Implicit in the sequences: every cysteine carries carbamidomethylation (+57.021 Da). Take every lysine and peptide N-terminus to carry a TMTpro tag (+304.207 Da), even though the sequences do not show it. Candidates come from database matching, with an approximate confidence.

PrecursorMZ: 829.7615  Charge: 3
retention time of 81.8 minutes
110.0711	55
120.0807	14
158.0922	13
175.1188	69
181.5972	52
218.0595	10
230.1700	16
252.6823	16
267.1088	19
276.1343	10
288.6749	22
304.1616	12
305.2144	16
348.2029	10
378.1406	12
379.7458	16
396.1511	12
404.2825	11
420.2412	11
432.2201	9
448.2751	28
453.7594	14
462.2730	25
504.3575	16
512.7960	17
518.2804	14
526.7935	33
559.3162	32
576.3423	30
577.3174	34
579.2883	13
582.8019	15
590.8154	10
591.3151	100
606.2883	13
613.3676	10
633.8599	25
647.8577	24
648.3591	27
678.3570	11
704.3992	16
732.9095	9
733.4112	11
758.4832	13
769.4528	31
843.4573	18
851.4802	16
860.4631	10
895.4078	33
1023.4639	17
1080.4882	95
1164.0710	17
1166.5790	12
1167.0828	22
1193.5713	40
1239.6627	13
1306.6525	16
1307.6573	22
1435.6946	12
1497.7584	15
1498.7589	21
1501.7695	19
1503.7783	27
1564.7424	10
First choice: RDPLHEELLGQGCVFQER [firm]
Modifications: only the fixed ones; Molecular formula: C101[13C]7H172N30[15N]2O33S; Error: -1.4 ppm; Bond coverage: 13 of 17; From protein: Sarcosine dehydrogenase, mitochondrial (Sardh, Q99LB7); Residues: 486-503; Taxon: Mus musculus; Measured neutral mass: 2486.263 Da; Order not fixed by the main ion series: R1-D2, P3-H5, G12-C13
Annotated peaks: {"110.0711": "immonium H", "120.0807": "immonium F", "158.0922": "y1-NH3+", "175.1188": "y1+", "218.0595": "internal GC", "267.1088": "internal HE", "276.1343": "internal FQ", "288.6749": "b2++", "304.1616": "y2+", "305.2144": "cleaved tag", "348.2029": "internal PLH", "378.1406": "internal HEE-H2O", "396.1511": "internal HEE", "432.2201": "y3+", "453.7594": "b5-NH3++", "462.2730": "b5++", "518.2804": "b6-NH3++", "526.7935": "b6++", "559.3162": "b2-NH3+", "576.3423": "b2+", "579.2883": "y4+", "582.8019": "b7-NH3++", "591.3151": "b7++", "606.2883": "internal PLHEE", "647.8577": "b8++", "648.3591": "b8++ isotope", "678.3570": "y5+", "704.3992": "b9++", "732.9095": "b10++", "733.4112": "b10++ isotope", "769.4528": "b4-NH3+", "895.4078": "y7+", "1023.4639": "y8+", "1080.4882": "y9+", "1193.5713": "y10+", "1306.6525": "y11+", "1307.6573": "y11+ isotope", "1435.6946": "y12+", "1564.7424": "y13+"}

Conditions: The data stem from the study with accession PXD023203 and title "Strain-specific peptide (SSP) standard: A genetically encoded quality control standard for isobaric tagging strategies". The sample was taken from Mus musculus. Conditions of this sample: material: liver; mixed channels: liver from 8 mouse strains (129S1/SvImJ, A/J, C57BL/6J, CAST/EiJ, NOD/ShiLtJ, NZO/HlLtJ, PWK/PhJ, WSB/EiJ). Protein digestion was performed with trypsin. These are HCD spectra acquired on Orbitrap Eclipse.